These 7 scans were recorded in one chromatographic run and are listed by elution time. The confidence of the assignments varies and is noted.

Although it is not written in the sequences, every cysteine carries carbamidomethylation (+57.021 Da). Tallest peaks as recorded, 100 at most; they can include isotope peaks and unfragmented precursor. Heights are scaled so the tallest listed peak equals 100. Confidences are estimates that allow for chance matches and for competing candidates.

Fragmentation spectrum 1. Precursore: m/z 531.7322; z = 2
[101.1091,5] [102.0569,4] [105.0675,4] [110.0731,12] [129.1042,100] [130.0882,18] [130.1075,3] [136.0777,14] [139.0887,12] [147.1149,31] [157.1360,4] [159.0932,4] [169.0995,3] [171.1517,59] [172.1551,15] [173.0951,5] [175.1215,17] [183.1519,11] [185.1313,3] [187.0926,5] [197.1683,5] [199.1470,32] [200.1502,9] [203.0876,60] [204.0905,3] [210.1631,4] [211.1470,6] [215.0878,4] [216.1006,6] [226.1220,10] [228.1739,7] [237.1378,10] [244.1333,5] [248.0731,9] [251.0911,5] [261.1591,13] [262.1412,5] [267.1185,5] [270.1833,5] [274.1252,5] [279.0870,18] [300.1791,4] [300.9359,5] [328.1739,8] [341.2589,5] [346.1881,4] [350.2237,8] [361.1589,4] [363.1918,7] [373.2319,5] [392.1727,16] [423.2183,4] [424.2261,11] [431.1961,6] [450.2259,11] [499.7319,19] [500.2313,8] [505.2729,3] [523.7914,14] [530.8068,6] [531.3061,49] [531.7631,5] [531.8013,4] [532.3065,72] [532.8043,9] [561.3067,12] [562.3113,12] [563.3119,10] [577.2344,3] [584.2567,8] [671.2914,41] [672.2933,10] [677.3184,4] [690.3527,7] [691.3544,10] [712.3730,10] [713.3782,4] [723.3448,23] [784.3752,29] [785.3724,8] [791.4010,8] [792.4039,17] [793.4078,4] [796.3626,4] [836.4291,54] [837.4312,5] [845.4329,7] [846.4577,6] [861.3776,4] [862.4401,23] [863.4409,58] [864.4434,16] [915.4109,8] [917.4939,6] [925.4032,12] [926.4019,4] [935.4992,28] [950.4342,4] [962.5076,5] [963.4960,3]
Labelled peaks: none
Top candidate: not identified
Neutral mass: 1061.450 Da

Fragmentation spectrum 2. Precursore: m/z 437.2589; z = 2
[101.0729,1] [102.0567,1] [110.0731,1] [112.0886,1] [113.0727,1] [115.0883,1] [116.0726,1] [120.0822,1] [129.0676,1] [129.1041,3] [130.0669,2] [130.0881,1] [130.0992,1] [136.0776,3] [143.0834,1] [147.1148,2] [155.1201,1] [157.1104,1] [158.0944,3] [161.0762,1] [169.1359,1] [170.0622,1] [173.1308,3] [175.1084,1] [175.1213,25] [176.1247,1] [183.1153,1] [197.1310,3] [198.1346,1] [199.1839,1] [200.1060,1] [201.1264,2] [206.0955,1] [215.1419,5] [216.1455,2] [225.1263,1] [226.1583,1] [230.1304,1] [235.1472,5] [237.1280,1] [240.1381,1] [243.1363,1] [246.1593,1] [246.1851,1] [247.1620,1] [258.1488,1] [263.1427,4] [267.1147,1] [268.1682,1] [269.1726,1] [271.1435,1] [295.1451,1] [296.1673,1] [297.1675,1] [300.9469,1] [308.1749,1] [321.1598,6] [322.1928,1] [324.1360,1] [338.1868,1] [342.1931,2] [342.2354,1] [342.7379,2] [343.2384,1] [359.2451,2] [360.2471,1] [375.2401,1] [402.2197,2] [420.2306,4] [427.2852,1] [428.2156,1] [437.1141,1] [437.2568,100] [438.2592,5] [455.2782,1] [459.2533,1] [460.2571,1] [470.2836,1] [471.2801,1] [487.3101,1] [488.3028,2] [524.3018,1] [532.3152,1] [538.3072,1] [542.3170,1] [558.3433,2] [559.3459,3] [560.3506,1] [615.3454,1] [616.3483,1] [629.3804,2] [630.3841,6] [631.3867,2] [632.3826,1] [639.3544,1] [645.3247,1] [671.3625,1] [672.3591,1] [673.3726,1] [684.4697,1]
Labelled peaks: none
Top candidate: unassigned
Neutral mass: 872.503 Da

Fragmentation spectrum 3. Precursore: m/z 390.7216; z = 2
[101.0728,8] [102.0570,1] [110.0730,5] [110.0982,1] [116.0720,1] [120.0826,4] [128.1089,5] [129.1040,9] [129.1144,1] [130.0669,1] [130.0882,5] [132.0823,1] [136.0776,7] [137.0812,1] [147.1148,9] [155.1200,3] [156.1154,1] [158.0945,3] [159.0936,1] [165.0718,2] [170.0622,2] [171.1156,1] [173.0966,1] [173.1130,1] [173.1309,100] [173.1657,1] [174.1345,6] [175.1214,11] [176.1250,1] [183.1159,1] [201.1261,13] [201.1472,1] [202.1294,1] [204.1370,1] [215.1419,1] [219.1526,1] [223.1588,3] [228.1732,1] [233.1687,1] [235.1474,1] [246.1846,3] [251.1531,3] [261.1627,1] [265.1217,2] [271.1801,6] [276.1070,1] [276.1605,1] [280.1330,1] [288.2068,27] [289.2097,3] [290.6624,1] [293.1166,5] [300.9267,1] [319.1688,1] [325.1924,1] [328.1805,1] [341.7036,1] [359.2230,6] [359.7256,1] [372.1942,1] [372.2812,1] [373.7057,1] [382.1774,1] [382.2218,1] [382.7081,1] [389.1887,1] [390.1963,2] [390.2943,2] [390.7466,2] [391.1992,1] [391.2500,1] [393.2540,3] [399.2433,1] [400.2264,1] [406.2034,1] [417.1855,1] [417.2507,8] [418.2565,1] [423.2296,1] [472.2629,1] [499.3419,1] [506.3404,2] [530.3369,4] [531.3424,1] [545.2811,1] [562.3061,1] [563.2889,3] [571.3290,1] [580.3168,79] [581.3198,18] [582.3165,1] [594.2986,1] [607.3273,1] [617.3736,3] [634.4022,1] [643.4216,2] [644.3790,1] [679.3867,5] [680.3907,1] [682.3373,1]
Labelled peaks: none
Top candidate: no confident match
Neutral mass: 779.429 Da

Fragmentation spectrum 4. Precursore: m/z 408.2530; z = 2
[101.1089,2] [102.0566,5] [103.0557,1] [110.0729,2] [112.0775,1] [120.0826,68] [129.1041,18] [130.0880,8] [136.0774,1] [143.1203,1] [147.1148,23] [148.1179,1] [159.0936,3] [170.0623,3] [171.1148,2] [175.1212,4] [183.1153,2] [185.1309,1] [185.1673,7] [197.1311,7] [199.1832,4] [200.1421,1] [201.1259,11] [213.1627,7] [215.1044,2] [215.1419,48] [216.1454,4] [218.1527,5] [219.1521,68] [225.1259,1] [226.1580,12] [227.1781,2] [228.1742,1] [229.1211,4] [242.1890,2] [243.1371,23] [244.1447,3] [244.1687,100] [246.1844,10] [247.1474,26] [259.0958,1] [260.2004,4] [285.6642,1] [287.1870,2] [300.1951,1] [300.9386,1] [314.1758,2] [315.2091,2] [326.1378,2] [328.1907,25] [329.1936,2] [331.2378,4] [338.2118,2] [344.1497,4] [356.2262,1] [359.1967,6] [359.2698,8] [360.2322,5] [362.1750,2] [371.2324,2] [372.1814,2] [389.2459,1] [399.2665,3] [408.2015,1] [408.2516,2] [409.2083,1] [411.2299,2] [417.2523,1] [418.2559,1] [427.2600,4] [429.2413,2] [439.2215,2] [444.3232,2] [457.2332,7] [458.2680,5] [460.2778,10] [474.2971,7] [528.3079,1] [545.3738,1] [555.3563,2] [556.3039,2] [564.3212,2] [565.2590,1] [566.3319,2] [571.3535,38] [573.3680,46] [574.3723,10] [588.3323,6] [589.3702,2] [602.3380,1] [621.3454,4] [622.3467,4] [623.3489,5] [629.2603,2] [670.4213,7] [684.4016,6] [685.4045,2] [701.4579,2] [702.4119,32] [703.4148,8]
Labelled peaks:
147.1148  y_1 +K
246.1844  y_2 +V
359.2698  y_3 +L
474.2971  y_4 +D
573.3680  y_5 +V
287.1870  y_5++
702.4119  y_6 +E
243.1371  b_2 +LE
457.2332  b_4 +VD
129.1041  y_1-H2O
130.0880  y_1-NH3
228.1742  y_2-H2O
555.3563  y_5-H2O
684.4016  y_6-H2O
225.1259  b_2-H2O
439.2215  b_4-H2O
215.1419  a_2
429.2413  a_4
408.2516  precursor++
326.1378  internal EVD-H2O
328.1907  internal VDL
344.1497  internal EVD
427.2600  internal VDLV
101.1089  imm. K
102.0566  imm. E
148.1179  y_1 M+1
216.1454  a_2 M+1
329.1936  internal VDL M+1
574.3723  y_5 M+1
685.4045  y_6-H2O M+1
703.4148  y_6 M+1
Top candidate: LEVDLVK - secure, 98%
Calculated mass: 814.4800 Da
Neutral mass: 814.491 Da
Probably mixed in: FVLVDPK [z=2] - y_2 244.1687, b_2 247.1474, y_3 359.1967, b_3 360.2322, y_4 458.2680, y_5 571.3535, y_6 670.4213

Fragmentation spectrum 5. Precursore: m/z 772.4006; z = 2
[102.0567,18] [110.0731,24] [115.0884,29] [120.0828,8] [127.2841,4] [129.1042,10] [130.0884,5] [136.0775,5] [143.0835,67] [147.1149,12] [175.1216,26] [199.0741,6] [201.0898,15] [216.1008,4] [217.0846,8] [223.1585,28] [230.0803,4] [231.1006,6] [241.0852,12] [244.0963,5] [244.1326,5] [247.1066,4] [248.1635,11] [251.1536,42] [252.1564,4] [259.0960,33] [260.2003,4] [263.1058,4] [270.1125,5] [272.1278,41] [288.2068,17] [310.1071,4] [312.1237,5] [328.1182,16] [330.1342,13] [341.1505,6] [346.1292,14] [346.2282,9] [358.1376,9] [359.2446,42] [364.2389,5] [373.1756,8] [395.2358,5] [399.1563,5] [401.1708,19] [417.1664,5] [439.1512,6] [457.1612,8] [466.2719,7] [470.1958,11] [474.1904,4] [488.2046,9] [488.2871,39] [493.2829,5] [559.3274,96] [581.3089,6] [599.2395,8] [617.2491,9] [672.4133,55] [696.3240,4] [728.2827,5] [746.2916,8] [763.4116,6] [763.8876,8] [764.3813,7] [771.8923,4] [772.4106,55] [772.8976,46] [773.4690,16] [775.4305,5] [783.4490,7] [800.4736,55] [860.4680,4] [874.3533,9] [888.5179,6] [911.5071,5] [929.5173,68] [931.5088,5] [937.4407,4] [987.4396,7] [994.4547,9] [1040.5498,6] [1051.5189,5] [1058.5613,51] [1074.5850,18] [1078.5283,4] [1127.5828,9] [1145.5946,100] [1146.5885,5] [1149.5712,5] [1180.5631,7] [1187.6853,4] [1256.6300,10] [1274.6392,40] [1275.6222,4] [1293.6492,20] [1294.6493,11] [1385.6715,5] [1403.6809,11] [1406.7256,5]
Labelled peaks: none
Top candidate: not identified
Neutral mass: 1542.787 Da

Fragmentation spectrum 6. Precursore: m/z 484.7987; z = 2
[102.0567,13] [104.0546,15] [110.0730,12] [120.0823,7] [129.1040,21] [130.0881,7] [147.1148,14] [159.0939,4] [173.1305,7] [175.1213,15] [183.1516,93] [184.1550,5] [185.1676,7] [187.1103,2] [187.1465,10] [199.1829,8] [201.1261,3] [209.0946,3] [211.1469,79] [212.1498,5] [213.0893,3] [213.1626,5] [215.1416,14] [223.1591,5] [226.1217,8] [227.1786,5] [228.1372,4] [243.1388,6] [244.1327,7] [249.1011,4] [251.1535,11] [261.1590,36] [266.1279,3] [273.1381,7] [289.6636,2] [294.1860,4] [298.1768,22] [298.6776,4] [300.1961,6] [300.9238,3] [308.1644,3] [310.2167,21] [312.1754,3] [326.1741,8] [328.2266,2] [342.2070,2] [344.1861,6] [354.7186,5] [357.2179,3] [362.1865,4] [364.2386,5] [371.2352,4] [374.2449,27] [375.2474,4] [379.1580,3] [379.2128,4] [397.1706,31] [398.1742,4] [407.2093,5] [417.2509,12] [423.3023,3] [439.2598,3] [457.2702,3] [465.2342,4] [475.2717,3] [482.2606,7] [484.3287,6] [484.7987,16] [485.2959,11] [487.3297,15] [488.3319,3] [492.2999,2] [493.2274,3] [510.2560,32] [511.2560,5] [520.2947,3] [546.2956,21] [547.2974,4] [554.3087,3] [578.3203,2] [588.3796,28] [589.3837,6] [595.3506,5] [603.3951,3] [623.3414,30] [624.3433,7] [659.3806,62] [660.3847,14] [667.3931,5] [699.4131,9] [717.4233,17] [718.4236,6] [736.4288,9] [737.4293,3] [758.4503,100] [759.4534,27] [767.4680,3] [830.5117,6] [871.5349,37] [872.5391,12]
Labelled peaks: none
Top candidate: no peptide assigned
Neutral mass: 967.583 Da

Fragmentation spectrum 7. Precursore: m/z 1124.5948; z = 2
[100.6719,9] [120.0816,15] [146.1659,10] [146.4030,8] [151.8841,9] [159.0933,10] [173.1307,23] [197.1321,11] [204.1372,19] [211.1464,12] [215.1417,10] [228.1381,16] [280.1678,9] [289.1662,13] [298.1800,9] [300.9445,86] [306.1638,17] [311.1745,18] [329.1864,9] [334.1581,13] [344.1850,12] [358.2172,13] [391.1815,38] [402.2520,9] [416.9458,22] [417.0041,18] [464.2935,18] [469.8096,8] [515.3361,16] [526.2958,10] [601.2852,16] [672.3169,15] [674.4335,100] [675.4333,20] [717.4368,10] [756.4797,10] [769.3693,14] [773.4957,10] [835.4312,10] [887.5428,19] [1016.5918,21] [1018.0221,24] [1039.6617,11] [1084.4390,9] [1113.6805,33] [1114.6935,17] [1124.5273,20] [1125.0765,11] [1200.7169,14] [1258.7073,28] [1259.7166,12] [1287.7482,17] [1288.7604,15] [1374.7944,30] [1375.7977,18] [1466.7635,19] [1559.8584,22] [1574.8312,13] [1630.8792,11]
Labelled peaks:
204.1372  y_2 +GK
464.2935  y_4 +FL
674.4335  y_6 +PL
773.4957  y_7 +V
887.5428  y_8 +N
1016.5918  y_9 +E
1258.7073  y_11 +EI
1559.8584  y_14 +SDV
1630.8792  y_15 +A
334.1581  b_2 +WF
391.1815  b_3 +G
756.4797  y_7-NH3
601.2852  b_5-NH3
672.3169  b_6-NH3
306.1638  a_2
197.1321  internal VP
211.1464  internal PL
228.1381  internal LN
311.1745  internal NVP
358.2172  internal PLF
120.0816  imm. F
159.0933  imm. W
675.4333  y_6 M+1
1259.7166  y_11 M+1
Top candidate: WFGLNASDVEIENVPLFLGK - probable, 90%
Calculated mass: 2247.1576 Da
Neutral mass: 2247.175 Da
Probably mixed in: ITELSESLSSSPLFAGLLLNR [z=2] - b_2 215.1417, y_2 289.1662, b_3 344.1850, y_3 402.2520, y_4 515.3361, y_13 1374.7944

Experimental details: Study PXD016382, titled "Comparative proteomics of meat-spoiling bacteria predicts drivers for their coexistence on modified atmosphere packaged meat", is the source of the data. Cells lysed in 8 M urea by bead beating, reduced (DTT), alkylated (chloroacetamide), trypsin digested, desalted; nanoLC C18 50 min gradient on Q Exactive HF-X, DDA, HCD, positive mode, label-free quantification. Conditions of this sample: material: bacterial cells; medium: meat simulation medium; time: exponential growth phase. Proteolysis: trypsin. Spectra were recorded on Q Exactive HF-X using HCD fragmentation.